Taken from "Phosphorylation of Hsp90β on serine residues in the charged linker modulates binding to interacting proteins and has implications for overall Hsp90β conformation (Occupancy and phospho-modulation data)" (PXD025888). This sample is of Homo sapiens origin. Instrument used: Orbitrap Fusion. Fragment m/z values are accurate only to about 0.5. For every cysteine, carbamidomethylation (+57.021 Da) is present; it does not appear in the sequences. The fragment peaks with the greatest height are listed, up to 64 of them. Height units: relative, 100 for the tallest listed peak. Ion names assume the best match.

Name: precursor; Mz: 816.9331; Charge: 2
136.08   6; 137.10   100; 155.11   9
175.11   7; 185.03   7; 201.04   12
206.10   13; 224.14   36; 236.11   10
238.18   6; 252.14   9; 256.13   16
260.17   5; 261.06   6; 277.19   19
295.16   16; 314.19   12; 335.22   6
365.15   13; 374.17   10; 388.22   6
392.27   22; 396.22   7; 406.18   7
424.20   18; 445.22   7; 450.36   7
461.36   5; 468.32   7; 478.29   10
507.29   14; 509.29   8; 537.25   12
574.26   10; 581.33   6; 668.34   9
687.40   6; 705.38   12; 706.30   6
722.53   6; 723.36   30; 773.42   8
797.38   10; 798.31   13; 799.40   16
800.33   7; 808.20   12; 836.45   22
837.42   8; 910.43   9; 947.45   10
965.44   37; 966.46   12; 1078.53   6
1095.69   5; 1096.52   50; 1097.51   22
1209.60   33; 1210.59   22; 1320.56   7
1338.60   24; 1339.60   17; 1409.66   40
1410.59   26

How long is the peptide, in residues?
14 residues in total.

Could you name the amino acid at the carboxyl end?
K, that is, lysine.

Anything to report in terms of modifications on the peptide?
Yes. To be listed: a heavy SILAC label on K2, a heavy SILAC label on K12 and a heavy SILAC label on K14.

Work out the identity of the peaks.
y1 +K(+8) = 155.11, y2 +T = 256.13, y3 +K(+8) = 392.27, y4 +D = 507.29, y6 +SE = 723.36, y7 +I = 836.45, y8 +E = 965.44, y9 +M = 1096.52, y10 +L = 1209.60, y11 +E = 1338.60, y12 +A = 1409.66, y13++ +K(+8) = 773.42, b2 +SK(+8) = 224.14, b3 +A = 295.16, b4 +E = 424.20, b5 +L = 537.25, b6 +M = 668.34, b7 +E = 797.38, b8 +I = 910.43, y1-H2O = 137.10, y2-H2O = 238.18, y3-H2O = 374.17, y8-H2O = 947.45, y9-H2O = 1078.53, y11-H2O = 1320.56, b2-H2O = 206.10, b3-H2O = 277.19, b4-H2O = 406.18, a4 = 396.22, a5 = 509.29, y6-H2O or y12++ = 705.38, precursor-H2O++ = 808.20, y7 13C = 837.42, y8 13C = 966.46, y9 13C = 1097.51, y10 13C = 1210.59, y11 13C = 1339.60, y12 13C = 1410.59

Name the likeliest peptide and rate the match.
SK(+8)AELMEISEDK(+8)TK(+8)
Assignment confidence: near certain, 99%

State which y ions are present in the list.
y1, y2, y3, y4, y6, y7, y8, y9, y10, y11, y12 and y13.

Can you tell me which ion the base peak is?
Peak m/z 137.10 -> y1-H2O: the last residue (K), charge 1+ after loss of water.

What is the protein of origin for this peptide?
Lupus La protein (SSB, P05455), residues 75 to 88.

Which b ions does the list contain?
b2, b3, b4, b5, b6, b7 and b8.